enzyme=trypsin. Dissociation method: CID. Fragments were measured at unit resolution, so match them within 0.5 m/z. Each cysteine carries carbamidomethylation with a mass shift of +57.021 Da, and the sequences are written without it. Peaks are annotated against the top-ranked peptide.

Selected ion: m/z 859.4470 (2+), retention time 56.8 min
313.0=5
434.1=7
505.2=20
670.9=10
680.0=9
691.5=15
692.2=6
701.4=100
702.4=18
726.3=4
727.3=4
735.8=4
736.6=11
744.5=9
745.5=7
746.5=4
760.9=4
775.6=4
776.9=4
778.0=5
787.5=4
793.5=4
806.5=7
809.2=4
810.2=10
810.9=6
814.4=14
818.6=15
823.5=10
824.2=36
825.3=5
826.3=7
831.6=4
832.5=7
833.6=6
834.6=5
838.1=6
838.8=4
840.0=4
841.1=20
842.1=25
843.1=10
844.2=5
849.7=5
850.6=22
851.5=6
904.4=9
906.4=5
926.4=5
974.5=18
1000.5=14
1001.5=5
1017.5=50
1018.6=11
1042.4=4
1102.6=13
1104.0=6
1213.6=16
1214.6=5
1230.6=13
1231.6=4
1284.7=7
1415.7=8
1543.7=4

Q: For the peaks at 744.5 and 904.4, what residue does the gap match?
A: The step is 159.9; cysteine (C) with carbamidomethylation has residue mass 160.0 and matches it.

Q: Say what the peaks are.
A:
434.1 → y3
505.2 → y4
680.0 → y11(2+)
701.4 → y6
702.4 → y6 isotope
726.3 → b6-18
727.3 → b6-17
736.6 → y12(2+)
744.5 → b6
810.2 → y13(2+)
814.4 → y7
850.6 → precursor-18(2+)
904.4 → b7
974.5 → y8
1000.5 → b8-17
1001.5 → b8-17 isotope
1017.5 → b8
1018.6 → b8 isotope
1102.6 → y9
1213.6 → b10 or y10-17
1230.6 → y10
1231.6 → y10 isotope
1284.7 → b11
1415.7 → b12
1543.7 → b13

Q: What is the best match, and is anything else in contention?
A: VFLQQQCIPVAMQR - 0.99